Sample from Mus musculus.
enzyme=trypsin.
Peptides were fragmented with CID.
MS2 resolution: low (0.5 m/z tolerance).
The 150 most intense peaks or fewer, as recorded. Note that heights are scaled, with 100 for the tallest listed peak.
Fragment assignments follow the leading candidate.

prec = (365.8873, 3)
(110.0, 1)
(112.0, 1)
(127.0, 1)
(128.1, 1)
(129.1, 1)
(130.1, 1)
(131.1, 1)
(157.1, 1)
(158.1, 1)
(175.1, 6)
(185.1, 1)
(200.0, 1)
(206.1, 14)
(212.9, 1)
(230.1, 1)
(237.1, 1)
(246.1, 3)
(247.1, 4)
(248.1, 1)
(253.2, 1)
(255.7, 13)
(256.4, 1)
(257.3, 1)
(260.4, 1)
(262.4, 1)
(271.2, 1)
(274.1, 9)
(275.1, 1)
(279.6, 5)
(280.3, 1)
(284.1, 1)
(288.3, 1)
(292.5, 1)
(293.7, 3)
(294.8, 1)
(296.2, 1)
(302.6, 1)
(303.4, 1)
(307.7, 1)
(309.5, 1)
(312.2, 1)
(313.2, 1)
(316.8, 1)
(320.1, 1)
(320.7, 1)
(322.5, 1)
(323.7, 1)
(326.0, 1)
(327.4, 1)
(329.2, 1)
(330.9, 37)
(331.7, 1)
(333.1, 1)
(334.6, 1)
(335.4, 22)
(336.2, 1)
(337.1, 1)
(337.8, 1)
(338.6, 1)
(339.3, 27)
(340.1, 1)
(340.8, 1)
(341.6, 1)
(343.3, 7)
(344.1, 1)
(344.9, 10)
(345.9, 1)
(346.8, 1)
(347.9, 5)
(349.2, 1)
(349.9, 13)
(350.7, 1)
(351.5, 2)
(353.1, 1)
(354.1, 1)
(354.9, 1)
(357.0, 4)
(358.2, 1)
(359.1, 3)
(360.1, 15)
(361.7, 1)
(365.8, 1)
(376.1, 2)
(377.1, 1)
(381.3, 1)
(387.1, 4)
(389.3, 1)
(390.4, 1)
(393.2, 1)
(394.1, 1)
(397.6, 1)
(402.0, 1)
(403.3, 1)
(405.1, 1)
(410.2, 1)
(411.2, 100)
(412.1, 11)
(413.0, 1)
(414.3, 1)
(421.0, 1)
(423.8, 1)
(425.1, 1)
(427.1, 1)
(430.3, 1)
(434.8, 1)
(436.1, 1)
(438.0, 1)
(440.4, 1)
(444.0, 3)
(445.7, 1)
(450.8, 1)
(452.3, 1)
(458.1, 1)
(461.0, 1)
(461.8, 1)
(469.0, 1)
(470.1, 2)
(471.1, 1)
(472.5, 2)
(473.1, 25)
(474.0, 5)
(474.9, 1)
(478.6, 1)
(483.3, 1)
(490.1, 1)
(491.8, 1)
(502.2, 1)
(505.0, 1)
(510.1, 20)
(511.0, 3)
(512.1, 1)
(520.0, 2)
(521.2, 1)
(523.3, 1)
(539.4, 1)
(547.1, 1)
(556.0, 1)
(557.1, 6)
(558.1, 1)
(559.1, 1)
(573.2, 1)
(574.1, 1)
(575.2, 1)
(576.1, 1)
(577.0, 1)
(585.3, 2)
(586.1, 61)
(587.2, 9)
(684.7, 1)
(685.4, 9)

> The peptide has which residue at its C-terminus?
R = arginine.

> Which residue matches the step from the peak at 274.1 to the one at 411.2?
The gap comes to 137.1. The residue that fits is histidine (H), residue mass 137.1.

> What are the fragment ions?
y1 +R 175.1 | y2 +V 274.1 | y3 +H 411.2 | y3^2 206.1 | y4 +V 510.1 | y4^2 255.7 | b1 +(tmt)-E 359.1 | b2 +N 473.1 | b3 +I 586.1 | b4 +V 685.4 | b4^2 343.3 | a1 330.9 | parent-H2O^3 360.1 | y3 isotope 412.1 | b2 isotope 474.0 | y4 isotope 511.0 | b3 isotope 587.2

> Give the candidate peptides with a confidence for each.
(tmt)-ENIVHVR [near certain]

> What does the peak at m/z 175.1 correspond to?
m/z 175.1 represents y1, namely the last residue (R), charge 1+.

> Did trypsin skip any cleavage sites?
Zero.